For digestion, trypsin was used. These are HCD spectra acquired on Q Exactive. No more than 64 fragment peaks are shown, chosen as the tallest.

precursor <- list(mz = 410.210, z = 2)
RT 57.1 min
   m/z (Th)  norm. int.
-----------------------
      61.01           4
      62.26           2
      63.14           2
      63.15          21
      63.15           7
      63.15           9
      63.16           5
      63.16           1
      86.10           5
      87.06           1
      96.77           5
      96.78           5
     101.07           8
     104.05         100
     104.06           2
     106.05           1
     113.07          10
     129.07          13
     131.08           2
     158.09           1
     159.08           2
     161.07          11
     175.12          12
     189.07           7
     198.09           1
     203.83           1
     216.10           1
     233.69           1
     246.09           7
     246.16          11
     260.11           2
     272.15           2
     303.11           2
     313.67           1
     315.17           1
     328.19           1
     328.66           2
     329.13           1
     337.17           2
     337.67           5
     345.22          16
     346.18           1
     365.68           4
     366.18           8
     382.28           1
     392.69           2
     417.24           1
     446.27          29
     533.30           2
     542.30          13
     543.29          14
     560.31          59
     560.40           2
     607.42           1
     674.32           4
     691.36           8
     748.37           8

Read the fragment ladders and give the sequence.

The precursor has m/z 410.210 and charge 2+, which gives a neutral mass of 818.405 Da.

Reading the y ions from the C-terminus, with water plus a proton (19.018) as the start:
y1 175.12: +156.10 = R
y2 246.16: +71.04 = A
y3 345.22: +99.06 = V
y4 446.27: +101.05 = T
y5 560.31: +114.04 = N
y6 691.36: +131.05 = M
y7 748.37: +57.01 = G
Difference between MH+ and the last y ion: 71.04 = A

The b-ion series, read from the N-terminus, with a start of 1.007 (one proton):
b ion 129.07: +128.06 = maybe Q, or A + G; order not shown
b ion 260.11: +131.04 = M

Result: AGMNTVAR, 818.407 Da (calculated).

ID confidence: very high, 99%
Fragment matches: 175.12: y1 +R, 246.16: y2 +A, 345.22: y3 +V, 446.27: y4 +T, 560.31: y5 +N, 691.36: y6 +M, 346.18: y6 2+, 748.37: y7 +G, 129.07: b2 +AG, 260.11: b3 +M, 158.09: y1-NH3, 542.30: y5-H2O, 543.29: y5-NH3, 272.15: y5-NH3 2+, 674.32: y6-NH3, 337.17: y6-H2O 2+, 337.67: y6-NH3 2+, 365.68: y7-H2O 2+, 366.18: y7-NH3 2+, 101.07: a2, 161.07: int. GM-CO, 189.07: int. GM, 198.09: int. NT-H2O, 216.10: int. NT, 246.09: int. MN, 303.11: int. GMN, 315.17: int. NTV, 87.06: immonium N, 104.05: immonium M